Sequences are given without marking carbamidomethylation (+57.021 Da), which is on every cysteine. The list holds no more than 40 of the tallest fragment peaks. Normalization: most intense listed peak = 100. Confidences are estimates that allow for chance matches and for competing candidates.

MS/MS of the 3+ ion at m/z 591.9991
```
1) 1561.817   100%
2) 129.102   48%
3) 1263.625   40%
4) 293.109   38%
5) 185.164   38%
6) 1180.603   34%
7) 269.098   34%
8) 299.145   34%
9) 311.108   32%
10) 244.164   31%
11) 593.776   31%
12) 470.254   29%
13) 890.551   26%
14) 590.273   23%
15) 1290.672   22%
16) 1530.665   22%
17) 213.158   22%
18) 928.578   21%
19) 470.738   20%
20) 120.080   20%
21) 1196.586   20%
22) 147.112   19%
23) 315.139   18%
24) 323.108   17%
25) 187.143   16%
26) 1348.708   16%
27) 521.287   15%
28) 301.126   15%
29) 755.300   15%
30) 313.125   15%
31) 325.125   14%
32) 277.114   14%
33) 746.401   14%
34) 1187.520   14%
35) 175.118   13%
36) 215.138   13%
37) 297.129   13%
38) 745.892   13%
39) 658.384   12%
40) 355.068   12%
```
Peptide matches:
  VLATVTKTVGGDKNGGTR - toss-up
Measured neutral mass: 1772.975 Da
Matched peaks: [(175.12, "y1"), (185.16, "a2"), (213.16, "b2"), (745.89, "y15^2+"), (1290.67, "y13"), (1561.82, "y16")]

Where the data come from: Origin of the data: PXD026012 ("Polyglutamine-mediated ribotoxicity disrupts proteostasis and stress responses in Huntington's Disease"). The study covers Homo sapiens and Mus musculus. The digest was prepared with trypsin. Fragment m/z values are singly charged equivalents where a charge could be assigned, and as recorded otherwise.